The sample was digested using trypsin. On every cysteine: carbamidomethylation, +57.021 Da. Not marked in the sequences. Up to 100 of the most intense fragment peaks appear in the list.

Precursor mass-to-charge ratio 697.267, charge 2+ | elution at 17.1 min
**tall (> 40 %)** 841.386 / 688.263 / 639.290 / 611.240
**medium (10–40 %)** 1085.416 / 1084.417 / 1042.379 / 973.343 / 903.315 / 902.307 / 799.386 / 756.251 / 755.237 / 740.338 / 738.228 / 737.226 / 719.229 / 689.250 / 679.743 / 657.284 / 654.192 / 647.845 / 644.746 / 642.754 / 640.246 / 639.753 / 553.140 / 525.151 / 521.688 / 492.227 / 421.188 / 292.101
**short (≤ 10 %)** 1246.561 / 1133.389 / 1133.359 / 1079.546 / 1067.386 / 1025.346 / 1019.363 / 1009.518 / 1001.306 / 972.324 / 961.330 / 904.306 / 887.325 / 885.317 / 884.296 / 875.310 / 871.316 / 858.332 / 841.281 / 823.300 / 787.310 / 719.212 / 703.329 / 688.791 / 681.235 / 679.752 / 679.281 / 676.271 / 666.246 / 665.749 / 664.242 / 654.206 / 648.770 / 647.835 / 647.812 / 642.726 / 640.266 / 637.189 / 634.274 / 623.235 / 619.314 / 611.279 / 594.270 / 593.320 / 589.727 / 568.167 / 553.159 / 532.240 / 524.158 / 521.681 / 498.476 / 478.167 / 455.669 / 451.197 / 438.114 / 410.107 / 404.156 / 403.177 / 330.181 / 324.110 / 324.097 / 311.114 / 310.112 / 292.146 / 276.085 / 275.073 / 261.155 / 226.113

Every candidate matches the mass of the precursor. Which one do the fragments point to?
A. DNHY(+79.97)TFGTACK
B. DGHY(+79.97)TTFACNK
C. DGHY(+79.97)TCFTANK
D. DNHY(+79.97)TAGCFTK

Option B. Matched b and y fragment ions: 1 for A, 15 for B, 10 for C and 1 for D.

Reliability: 0.99
Matched peaks: {"261.16": "y2", "292.10": "b3-H2O", "310.11": "b3", "403.18": "y3-H2O", "404.16": "y3-NH3", "421.19": "y3", "438.11": "int(GHY(+79.97))", "478.17": "b8-H2O++", "492.23": "y4", "525.15": "a4", "553.14": "b4", "611.24": "y9++", "639.29": "y5", "639.75": "y10++", "654.19": "b5", "688.26": "p-H2O++", "737.23": "b6-H2O", "740.34": "y6", "755.24": "b6", "841.39": "y7", "884.30": "b7-H2O", "902.31": "b7", "973.34": "b8", "1067.39": "y8-NH3", "1084.42": "y8"}